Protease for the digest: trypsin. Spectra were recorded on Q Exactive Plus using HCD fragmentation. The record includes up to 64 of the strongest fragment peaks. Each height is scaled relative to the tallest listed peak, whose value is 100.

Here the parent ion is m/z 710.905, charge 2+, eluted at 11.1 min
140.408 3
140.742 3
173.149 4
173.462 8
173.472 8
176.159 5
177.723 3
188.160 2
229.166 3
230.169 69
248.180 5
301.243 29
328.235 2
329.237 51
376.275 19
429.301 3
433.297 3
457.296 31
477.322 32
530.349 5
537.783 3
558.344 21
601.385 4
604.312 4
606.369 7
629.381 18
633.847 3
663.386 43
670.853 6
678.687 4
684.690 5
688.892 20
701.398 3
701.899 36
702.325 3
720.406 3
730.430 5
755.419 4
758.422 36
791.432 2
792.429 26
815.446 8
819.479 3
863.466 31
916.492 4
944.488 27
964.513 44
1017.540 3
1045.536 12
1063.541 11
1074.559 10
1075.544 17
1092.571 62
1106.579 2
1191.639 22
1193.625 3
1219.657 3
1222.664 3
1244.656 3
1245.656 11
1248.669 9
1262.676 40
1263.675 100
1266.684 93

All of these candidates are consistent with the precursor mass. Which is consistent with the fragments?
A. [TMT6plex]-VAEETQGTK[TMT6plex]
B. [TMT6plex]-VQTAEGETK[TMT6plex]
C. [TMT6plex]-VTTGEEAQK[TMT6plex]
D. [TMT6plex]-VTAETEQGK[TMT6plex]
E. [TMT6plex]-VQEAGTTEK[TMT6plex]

The answer is [TMT6plex]-VQTAEGETK[TMT6plex], option B.

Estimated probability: 99%
Peak assignments: 376.275 is y1+, 477.322 is y2+, 606.369 is y3+, 663.386 is y4+, 792.429 is y5+, 863.466 is y6+, 964.513 is y7+, 1092.571 is y8+, 329.237 is b1+, 457.296 is b2+, 558.344 is b3+, 629.381 is b4+, 758.422 is b5+, 815.446 is b6+, 944.488 is b7+, 1045.536 is b8+, 1074.559 is y8-H2O+, 1075.544 is y8-NH3+, 537.783 is y8-H2O++, 301.243 is a1+, 429.301 is a2+, 530.349 is a3+, 601.385 is a4+, 730.430 is a5+, 916.492 is a7+, 1017.540 is a8+, 701.899 is parent-H2O++, 230.169 is whole tag